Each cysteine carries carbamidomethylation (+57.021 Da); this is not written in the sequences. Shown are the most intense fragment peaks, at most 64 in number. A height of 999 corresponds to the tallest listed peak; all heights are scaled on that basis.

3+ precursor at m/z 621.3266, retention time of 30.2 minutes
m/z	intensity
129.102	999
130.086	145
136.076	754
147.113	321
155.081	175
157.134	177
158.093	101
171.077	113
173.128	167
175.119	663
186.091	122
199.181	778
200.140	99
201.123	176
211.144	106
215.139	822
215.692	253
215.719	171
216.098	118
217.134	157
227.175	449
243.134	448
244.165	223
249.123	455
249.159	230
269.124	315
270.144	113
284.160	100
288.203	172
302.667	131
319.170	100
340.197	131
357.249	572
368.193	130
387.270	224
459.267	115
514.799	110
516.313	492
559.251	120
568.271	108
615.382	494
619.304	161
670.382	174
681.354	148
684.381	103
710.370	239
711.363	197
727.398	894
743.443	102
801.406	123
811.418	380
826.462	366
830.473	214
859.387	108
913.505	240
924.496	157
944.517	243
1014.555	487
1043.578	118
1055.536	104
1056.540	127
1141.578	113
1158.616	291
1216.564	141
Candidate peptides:
  LEEGFKDVNSQVEVLR (prob. 99%)
Elemental formula: C81H132N22O28
Matched intensity: 27%
Bonds covered: 11 of 15
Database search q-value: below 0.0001
Source protein: Tropomyosin (EmuJ_000787700, A0A068Y6X9)
Position in protein: 151-166
Taxon: Echinococcus multilocularis
Residues the ladder does not order: L1-E2, E3-K6
Fragment assignments: 175.119 y1; 288.203 y2; 387.270 y3; 516.313 y4; 615.382 y5; 743.443 y6; 830.473 y7; 944.517 y8; 1043.578 y9; 1158.616 y10; 243.134 b2; 158.093 y1-NH3; 1141.578 y10-NH3; 215.139 a2

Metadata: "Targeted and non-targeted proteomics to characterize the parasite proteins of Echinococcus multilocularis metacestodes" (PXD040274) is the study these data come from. Taxonomy: Echinococcus multilocularis. The sample: material: metacestode vesicle tissue; method: nanoLC C18, Q Exactive, data-dependent label-free. Protease for the digest: trypsin. Ions fragmented via HCD.